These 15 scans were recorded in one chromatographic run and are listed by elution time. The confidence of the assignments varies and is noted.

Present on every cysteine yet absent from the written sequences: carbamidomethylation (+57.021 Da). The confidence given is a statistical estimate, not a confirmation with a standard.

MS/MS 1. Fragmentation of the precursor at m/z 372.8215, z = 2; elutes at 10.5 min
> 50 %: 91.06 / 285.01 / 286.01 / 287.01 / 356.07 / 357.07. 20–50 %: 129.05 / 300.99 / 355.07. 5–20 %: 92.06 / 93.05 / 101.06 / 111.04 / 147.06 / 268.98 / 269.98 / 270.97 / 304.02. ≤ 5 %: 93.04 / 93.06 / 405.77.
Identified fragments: no ion series assigned
First choice: none found

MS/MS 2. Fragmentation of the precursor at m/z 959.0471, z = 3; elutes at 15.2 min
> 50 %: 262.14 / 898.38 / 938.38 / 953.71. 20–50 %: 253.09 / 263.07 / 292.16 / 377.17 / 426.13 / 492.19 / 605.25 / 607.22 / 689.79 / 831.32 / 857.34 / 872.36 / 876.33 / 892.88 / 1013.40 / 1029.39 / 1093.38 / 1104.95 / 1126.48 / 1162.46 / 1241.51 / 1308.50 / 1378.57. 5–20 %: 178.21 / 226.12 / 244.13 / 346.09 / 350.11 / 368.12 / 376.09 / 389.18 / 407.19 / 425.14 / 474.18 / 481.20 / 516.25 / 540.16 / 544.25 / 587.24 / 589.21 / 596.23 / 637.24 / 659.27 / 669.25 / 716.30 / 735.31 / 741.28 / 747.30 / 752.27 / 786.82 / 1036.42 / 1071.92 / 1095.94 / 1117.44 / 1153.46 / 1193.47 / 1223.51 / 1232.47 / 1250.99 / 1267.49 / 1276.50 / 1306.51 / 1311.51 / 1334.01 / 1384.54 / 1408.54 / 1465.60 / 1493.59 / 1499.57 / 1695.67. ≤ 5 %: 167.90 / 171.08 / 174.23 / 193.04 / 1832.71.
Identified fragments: no ion series assigned
First choice: unidentified

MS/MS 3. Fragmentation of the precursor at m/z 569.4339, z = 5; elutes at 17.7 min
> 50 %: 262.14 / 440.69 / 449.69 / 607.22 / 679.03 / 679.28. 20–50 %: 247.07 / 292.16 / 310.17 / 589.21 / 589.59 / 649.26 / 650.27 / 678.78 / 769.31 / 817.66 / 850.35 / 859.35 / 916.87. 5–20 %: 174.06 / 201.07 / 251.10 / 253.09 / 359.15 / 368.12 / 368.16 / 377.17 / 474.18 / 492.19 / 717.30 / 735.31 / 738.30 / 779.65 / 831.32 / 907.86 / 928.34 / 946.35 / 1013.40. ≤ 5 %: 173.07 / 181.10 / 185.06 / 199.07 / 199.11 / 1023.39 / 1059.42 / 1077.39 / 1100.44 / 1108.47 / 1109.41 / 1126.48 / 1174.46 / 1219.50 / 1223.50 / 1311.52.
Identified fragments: no ion series assigned
First choice: none found

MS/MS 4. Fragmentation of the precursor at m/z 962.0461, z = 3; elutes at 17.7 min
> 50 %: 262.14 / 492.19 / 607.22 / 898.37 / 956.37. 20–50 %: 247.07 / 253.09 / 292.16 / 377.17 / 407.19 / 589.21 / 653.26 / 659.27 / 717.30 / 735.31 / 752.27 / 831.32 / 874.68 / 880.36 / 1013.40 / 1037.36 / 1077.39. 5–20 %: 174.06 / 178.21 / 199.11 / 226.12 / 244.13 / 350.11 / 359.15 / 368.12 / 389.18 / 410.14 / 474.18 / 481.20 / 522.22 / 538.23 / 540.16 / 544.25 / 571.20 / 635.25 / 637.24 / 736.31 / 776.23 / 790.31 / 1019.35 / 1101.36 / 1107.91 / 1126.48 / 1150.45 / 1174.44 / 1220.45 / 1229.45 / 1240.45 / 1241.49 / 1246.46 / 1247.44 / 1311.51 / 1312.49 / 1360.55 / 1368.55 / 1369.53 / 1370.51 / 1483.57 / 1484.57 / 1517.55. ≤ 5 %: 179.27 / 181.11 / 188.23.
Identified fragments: no ion series assigned
First choice: not identified

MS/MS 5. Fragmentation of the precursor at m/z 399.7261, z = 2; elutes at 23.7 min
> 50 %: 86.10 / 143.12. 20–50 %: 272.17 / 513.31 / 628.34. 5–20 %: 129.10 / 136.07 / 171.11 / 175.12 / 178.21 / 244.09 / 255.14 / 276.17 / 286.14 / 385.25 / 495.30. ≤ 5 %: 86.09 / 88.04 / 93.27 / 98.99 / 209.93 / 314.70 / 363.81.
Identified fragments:
y1 +R 175.12
y2 +P 272.17
y3 +I 385.25
y4 +Q 513.31
y5 +D 628.34
b2 +GL 171.11
b3 +D 286.14
y2-NH3 255.14
y4-H2O 495.30
a2 143.12
int DQ 244.09
imm(L/I) 86.10
imm(D) 88.04
First choice: GLDQIPR, 90%

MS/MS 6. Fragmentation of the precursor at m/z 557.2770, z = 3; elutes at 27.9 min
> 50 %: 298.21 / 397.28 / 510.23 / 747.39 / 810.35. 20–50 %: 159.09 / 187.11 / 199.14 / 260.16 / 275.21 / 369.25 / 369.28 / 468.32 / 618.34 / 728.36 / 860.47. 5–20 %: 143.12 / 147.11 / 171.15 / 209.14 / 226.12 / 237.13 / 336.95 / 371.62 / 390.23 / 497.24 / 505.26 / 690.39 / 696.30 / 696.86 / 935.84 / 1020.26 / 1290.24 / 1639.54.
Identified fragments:
y1 +K 147.11
y2 +K 275.21
y3 +D 390.23
y4 +D 505.26
y5 +I 618.34
y6 +E 747.39
y7 +I 860.47
b2 +HV 237.13
b5 +GTD 510.23
b6 +W 696.30
b7 +N 810.35
y3-NH3^2 187.11
a2 209.14
imm(W) 159.09
First choice: HVGTDWNIEIDDKK, 99%

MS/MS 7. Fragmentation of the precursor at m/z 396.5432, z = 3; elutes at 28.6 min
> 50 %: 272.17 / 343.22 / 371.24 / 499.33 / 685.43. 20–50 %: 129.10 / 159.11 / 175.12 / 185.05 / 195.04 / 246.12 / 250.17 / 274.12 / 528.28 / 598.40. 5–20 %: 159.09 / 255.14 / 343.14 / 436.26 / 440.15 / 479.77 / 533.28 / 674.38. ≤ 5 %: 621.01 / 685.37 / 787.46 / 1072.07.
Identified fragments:
y1 +R 175.12
y2 +P 272.17
y3 +V 371.24
y4 +K 499.33
y4^2 250.17
y5 +V 598.40
y6 +S 685.43
y6^2 343.22
y7^2 +W 436.26
y8^2 +S 479.77
y2-NH3 255.14
y9-NH3^2 528.28
int SW-CO 246.12
int SW 274.12
imm(W) 159.09
First choice: DNSWSVKVPR, 99%

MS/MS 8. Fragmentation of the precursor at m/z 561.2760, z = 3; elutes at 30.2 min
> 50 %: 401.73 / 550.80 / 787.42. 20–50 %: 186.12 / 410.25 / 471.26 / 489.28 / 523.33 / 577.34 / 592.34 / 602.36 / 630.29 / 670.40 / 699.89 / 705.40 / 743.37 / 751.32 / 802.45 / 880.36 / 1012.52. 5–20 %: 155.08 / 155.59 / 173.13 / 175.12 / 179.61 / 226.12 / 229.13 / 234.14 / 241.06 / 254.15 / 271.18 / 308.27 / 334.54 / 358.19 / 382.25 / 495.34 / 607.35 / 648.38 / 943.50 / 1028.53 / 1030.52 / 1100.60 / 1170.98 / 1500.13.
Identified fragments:
y1 +R 175.12
y5 577.34
y6 +A 648.38
y7 +G 705.40
y8 +P 802.45
y8^2 401.73
b8 751.32
b9 +E 880.36
int AGP 226.12
First choice: EMHAGPAGEPGAGVFVR, 90%
Further peaks fit a co-eluting peptide: VYTHEIPGGQLSNLR/3 at m/z 561.96, with y4 489.28, y5 602.36, b5 630.29, b6 743.37

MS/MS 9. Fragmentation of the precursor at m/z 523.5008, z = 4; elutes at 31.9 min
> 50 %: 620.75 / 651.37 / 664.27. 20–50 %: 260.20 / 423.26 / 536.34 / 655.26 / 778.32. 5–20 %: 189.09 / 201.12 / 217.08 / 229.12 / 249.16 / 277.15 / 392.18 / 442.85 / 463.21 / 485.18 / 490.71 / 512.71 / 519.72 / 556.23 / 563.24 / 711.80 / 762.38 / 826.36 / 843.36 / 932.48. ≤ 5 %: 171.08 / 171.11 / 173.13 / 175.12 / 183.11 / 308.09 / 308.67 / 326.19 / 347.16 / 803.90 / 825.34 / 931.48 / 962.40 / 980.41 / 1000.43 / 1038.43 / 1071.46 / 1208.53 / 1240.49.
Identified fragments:
y2 +LK 260.20
y3 +Y 423.26
y4 +I 536.34
y5 +D 651.37
y5^2 326.19
y14^2 803.90
b2 +SE 217.08
b4 +MH 485.18
b7 +ANR 826.36
b9 +PD 1038.43
b9^2 519.72
b10^2 +S 563.24
b11 +D 1240.49
b11^2 620.75
b12^2 +S 664.27
b14^2 +LD 778.32
b12-H2O^2 655.26
b13-H2O^2 711.80
a2 189.09
int SL-CO 173.13
int SL-H2O 183.11
int SL 201.12
int LD 229.12
int IY-CO 249.16
int IY 277.15
int DIY 392.18
First choice: SEMHANRPDSDSLDIYLK, 99%

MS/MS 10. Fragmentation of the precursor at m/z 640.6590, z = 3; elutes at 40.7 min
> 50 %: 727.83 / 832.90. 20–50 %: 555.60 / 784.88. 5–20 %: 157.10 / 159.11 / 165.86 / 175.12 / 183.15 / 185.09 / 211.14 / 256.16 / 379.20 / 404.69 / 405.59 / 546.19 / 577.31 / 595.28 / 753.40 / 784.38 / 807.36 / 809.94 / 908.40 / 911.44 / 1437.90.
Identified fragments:
y1 +R 175.12
y5 595.28
y7 +PD 807.36
y8 +T 908.40
y13^2 727.83
y14^2 +L 784.38
y15^2 +P 832.90
y15^3 555.60
b2 +VG 157.10
b3 +V 256.16
int PL-CO 183.15
int PL 211.14
y14^2+i 784.88
First choice: VGVPLAGRFDTPDADAYR, 90%

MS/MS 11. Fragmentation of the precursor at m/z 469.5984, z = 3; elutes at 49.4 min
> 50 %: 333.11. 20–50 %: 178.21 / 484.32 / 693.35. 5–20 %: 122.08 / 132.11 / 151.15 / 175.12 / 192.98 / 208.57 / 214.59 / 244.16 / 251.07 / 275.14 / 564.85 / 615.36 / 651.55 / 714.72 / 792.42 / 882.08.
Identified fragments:
y1 +R 175.12
y4 +PVL 484.32
y5 +M 615.36
b6 693.35
b7 +V 792.42
First choice: IHLDDVVMPVLR, 90%

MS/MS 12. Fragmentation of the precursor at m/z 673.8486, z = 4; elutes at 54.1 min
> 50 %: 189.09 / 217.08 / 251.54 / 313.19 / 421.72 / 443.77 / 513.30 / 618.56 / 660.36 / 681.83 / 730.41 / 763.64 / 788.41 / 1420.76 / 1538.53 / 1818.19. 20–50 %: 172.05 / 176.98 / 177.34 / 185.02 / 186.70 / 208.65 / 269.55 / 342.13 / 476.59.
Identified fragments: no ion series assigned
First choice: not identified

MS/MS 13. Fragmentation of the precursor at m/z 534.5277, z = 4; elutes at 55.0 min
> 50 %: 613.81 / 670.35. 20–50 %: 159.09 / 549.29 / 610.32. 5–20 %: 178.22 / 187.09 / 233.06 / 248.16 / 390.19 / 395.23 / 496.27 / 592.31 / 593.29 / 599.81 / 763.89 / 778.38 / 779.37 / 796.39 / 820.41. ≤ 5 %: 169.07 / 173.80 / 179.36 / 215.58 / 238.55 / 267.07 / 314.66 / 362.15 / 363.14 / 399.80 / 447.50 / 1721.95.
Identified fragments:
y2 +TK 248.16
y3 +F 395.23
y4 +T 496.27
y5 +N 610.32
y6 +W 796.39
b9^2 549.29
b10^2 +E 613.81
b11^2 +I 670.35
b13^2 +WN 820.41
y5-H2O 592.31
y5-NH3 593.29
y6-H2O 778.38
y6-NH3 779.37
y6-NH3^2 390.19
imm(W) 159.09
First choice: AQRELDRLDEIWNTFTK, 90%

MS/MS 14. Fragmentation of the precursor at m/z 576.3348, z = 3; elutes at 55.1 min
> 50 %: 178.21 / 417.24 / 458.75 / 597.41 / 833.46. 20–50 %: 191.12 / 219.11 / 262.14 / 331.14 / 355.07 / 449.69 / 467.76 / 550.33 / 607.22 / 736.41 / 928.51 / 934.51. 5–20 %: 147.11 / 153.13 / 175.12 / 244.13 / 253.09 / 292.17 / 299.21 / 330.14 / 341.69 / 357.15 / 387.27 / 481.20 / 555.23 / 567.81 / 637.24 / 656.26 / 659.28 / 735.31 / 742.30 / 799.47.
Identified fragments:
y1 +R 175.12
y3 +IV 387.27
y5 +PL 597.41
y5^2 299.21
b8 928.51
First choice: RLSVTLEEMAPLIVR, 90%
Further peaks fit a co-eluting peptide: AFTPWYLVR/2 at m/z 576.81, with b2 219.11, y4 550.33, y5 736.41, y6 833.46, y7 934.51

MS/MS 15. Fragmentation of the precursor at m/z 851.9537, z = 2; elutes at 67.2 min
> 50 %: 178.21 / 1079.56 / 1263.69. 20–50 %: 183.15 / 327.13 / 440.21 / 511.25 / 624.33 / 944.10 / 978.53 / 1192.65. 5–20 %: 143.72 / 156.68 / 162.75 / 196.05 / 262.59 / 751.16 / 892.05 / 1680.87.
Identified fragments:
y8 978.53
y9 +T 1079.56
y10 +L 1192.65
y11 +A 1263.69
b4 327.13
b5 +I 440.21
b6 +A 511.25
b7 +L 624.33
First choice: GGDPIALTATEFELLR, 90%

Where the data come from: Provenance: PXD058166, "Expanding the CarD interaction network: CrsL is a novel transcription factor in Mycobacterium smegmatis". Source organism: Mycolicibacterium smegmatis. Conditions of this sample: material: cells; genotype: CarD-FLAG; treatment: anhydrotetracycline induction; dose: 1 ng/mL anhydrotetracycline; time: stationary phase (24 h); medium: Middlebrook 7H9 with 0.2% glycerol and 0.05% Tween 80; extract: anti-FLAG immunoprecipitation eluate. Digestion protease: trypsin. The fragmentation method was HCD, and the measurements were made on Orbitrap Fusion Lumos.